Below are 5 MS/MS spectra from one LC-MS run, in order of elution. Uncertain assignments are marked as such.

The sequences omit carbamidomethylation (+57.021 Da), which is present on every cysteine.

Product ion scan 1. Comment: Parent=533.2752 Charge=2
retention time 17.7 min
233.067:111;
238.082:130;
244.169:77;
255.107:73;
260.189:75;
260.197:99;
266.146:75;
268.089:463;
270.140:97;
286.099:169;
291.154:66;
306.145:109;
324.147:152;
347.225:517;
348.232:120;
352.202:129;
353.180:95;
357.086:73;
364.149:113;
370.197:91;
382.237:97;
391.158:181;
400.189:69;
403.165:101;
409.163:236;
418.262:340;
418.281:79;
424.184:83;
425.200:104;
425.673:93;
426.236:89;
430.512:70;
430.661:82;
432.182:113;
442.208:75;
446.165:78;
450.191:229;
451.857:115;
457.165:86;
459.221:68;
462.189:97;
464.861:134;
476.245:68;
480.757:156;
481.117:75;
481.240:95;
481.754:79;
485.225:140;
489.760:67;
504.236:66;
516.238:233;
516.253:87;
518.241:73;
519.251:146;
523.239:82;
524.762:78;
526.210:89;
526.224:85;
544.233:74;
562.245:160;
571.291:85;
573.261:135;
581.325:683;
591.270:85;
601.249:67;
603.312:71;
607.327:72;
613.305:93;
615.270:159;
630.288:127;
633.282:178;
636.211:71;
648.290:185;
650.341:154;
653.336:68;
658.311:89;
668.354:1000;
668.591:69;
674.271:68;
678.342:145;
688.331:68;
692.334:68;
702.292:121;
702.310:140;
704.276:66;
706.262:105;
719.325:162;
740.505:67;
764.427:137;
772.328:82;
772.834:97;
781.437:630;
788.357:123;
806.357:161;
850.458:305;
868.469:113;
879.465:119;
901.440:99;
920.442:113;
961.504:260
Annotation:
  260.197 y2 +LK
  347.225 y3 +S
  418.262 y4 +A
  581.325 y5 +Y
  668.354 y6 +S
  781.437 y7 +L
  850.458 y8 +S[Dehydrated]
  489.760 y9^2 +Q
  485.225 b5
  648.290 b6 +Y
  719.325 b7 +A
  806.357 b8 +S
  650.341 y6-H2O
  961.504 y9-NH3
  480.757 y9-H2O^2
  481.240 y9-NH3^2
  268.089 b3-NH3
  630.288 b6-H2O
  702.310 b7-NH3
  788.357 b8-H2O
  901.440 b9-H2O
  524.762 prec-NH3^2
  270.140 internal S[Dehydrated]LS
Ranking:
- SQS[Dehydrated]LSYASLK: tentative
- S[Dehydrated]QSLSYASLK: speculative

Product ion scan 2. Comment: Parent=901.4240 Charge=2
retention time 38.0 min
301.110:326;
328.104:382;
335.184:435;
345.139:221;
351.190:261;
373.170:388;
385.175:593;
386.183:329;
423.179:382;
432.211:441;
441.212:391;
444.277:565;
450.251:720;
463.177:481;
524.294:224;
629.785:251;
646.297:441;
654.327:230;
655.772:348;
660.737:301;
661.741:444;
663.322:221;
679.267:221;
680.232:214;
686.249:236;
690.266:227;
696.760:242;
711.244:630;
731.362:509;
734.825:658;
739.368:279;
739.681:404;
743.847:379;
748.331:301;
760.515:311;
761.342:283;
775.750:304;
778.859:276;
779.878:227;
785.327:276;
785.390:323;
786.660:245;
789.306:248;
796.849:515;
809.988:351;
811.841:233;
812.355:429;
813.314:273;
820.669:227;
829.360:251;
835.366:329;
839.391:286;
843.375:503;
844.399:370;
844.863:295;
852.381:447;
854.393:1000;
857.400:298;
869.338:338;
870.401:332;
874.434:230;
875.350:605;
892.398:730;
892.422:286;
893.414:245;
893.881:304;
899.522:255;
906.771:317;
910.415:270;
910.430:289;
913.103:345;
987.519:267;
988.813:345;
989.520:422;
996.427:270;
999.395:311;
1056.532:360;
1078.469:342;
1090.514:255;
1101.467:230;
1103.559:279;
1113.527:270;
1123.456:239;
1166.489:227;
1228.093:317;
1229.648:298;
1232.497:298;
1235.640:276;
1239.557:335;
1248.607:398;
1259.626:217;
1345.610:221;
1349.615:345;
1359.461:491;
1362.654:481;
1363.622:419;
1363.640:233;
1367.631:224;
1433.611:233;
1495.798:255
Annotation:
  444.277 y4
  874.434 y8
  987.519 y9 +L
  1248.607 y11 +TC
  1362.654 y13 +GG
  779.878 y15^2 +T[Dehydrated]L
  844.399 y16^2 +E
  857.400 y8-NH3
  1345.610 y13-NH3
  423.179 b4-NH3
  910.415 b9-H2O
  892.422 prec-H2O^2
Ranking:
- NET[Dehydrated]LGGTCLNVGCIPSK: speculative
- NE[Dehydrated]TLGGTCLNVGCIPSK: speculative

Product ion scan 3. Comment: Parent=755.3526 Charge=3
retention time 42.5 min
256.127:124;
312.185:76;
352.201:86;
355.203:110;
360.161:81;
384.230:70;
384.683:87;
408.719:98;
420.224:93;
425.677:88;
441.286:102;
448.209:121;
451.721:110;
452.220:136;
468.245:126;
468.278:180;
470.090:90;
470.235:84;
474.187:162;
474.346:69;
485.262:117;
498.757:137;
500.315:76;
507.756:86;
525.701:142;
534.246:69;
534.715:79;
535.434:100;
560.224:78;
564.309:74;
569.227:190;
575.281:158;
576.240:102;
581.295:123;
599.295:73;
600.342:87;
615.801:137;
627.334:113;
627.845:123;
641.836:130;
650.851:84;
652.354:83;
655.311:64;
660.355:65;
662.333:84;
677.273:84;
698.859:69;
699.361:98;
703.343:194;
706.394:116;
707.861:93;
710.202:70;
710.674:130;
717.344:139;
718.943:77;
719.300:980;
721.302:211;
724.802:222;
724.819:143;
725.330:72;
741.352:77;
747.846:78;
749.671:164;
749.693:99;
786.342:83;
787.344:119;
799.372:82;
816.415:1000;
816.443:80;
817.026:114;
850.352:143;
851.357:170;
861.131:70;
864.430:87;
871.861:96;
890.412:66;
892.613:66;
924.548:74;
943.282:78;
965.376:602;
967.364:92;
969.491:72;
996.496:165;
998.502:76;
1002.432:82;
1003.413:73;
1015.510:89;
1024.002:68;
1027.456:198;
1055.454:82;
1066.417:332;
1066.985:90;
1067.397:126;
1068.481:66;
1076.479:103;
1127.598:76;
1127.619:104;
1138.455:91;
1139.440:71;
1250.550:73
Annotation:
  719.300 y6
  360.161 y6^2
  850.352 y7 +M
  425.677 y7^2
  965.376 y8 +D
  1066.417 y9 +T
  569.227 y10^2 +A
  1250.550 y11 +L
  724.819 y13^2 +PT
  1027.456 y19^2
  468.278 b5
  816.415 b8 +GYQ
  1127.619 b11 +PTL
  655.311 y6-CH4SO
  474.187 y8-H2O^2
  560.224 y10-H2O^2
  1066.985 y20-H2O^2
  996.496 b10-H2O
  749.693 prec-NH3^3
  256.127 internal PSA
  599.295 internal PTLATD
Ranking:
- IPSAVGYQPTLATDMGT[Dehydrated]M[Oxidation]QER: speculative
- IPSAVGYQPTLATDMGTM[Oxidation]QE[Dehydrated]R: speculative

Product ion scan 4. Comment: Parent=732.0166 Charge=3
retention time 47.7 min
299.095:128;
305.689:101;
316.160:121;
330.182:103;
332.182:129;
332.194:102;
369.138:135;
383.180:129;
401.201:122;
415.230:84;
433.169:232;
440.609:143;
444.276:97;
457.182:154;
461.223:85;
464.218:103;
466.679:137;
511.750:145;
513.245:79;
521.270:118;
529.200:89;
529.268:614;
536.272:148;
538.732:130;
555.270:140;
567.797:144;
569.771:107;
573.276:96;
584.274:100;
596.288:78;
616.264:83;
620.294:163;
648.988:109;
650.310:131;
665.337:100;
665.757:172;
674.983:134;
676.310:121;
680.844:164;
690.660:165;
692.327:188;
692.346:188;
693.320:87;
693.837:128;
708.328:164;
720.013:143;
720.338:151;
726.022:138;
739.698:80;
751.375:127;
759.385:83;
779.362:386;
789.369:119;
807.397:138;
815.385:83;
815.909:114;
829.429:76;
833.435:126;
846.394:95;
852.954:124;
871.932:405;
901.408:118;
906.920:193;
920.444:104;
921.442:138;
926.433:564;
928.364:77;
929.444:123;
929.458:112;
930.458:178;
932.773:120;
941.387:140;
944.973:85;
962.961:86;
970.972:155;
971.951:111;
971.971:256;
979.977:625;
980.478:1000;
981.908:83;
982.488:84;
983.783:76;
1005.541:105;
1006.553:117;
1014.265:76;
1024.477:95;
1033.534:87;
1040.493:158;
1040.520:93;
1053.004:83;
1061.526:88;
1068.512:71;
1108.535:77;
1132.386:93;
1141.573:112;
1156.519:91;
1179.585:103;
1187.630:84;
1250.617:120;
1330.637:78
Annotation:
  332.194 y3 +QGK
  693.320 y6 +YN[Ammonia-loss]T
  464.218 y8^2 +FS
  1040.493 y9 +L
  815.909 y14^2
  980.478 y17^2 +TDL
  807.397 b7
  751.375 b13^2
  1024.477 b18^2
  415.230 y4-H2O
  511.750 y9-H2O^2
  555.270 y10-H2O^2
  921.442 y16-NH3^2
  971.971 y17-NH3^2
  1053.004 y18-H2O^2
  433.169 b4-H2O
  1250.617 b11-NH3
  726.022 prec-H2O^3
Ranking:
- AYTDLSRPYSLFSYN[Ammonia-loss]TQGK: speculative

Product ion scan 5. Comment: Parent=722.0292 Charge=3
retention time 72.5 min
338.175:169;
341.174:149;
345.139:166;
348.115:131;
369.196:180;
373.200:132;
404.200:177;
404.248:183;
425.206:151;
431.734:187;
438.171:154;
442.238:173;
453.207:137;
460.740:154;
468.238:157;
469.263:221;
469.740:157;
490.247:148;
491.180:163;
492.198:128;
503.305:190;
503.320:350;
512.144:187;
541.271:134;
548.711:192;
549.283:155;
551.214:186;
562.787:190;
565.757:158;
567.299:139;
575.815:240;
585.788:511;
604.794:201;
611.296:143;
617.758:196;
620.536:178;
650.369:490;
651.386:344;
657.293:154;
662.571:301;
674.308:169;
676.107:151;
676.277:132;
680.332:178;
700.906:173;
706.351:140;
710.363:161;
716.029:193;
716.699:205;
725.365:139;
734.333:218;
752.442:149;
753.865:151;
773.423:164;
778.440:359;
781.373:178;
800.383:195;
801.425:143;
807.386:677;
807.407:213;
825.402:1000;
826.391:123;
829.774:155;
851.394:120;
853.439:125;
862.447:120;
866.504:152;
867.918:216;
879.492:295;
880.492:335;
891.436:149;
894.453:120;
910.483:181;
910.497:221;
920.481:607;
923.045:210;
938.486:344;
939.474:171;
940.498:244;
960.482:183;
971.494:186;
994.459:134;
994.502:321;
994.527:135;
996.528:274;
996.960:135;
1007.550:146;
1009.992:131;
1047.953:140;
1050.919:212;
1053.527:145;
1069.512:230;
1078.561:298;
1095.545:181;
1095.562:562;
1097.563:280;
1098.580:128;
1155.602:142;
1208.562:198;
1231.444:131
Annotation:
  404.248 y4
  503.320 y5 +V
  778.440 y7 +QF
  879.492 y8 +T
  994.527 y9 +D
  1095.562 y10 +T
  453.207 b4
  825.402 b8
  938.486 b9 +L
  469.740 b9^2
  1069.512 b10 +M
  585.788 b11^2 +T
  862.447 y8-NH3
  431.734 y8-NH3^2
  1078.561 y10-NH3
  604.794 y11-H2O^2
  891.436 y17-NH3^2
  706.351 b7-H2O
  807.407 b8-H2O
  404.200 b8-H2O^2
  920.481 b9-H2O
  460.740 b9-H2O^2
  338.175 a3
  910.497 a9
  716.029 prec-H2O^3
  345.139 internal DTQ
Ranking:
- N[Deamidated]LHSITGTLMTDTQFVSAVK: good

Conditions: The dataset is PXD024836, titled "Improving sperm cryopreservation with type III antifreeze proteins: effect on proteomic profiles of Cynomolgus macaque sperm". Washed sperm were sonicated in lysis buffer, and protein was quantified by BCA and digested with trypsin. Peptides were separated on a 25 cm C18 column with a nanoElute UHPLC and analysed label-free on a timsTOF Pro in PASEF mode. Conditions of this sample: organism: Macaca fascicularis; material: sperm. Digestion was done with trypsin. Note that the instrument was timsTOF Pro.